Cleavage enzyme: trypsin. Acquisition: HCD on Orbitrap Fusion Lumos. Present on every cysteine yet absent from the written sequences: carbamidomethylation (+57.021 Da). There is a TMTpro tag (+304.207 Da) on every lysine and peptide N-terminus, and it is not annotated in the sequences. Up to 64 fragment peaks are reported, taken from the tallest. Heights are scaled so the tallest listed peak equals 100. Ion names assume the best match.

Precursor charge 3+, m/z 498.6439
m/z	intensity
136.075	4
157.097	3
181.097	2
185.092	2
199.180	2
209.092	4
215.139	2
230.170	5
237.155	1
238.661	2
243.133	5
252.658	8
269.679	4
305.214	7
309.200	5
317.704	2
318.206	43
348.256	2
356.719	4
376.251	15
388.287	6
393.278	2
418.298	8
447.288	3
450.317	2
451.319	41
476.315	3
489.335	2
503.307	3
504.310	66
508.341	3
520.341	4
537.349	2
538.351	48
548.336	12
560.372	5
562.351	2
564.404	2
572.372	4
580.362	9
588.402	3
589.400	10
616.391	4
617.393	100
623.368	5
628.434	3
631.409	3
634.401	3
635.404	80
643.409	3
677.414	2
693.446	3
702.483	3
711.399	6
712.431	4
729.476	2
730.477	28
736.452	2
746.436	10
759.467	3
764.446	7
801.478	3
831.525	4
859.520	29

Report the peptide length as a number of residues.
It has 8 residues.

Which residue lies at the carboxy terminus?
It is lysine (K).

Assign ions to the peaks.
y1 +K = 451.319 | y2 +S = 538.351 | y2^2+ = 269.679 | y3 +P = 635.404 | y3^2+ = 318.206 | y4 +E = 764.446 | b1 +A = 376.251 | b2 +Q = 504.310 | b3 +L = 617.393 | b4 +L = 730.477 | b5 +E = 859.520 | y2-H2O = 520.341 | y3-H2O^2+ = 309.200 | y4-H2O = 746.436 | a1 = 348.256 | a2 = 476.315 | a3 = 589.400 | a4 = 702.483 | a5 = 831.525 | internal PS-CO = 157.097 | internal PS = 185.092 | internal LE-CO = 215.139 | internal LE = 243.133 | whole tag = 305.214

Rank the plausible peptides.
  AQLLEPSK [high]

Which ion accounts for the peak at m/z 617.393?
The ion observed at m/z 617.393 is b3. It represents the first 3 residues (AQL), charge 1+.

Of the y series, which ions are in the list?
y1, y2, y3 and y4.

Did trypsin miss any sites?
There are none.

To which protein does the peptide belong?
Developmentally-regulated GTP-binding protein 2 (DRG2, P55039), residues 39 to 46.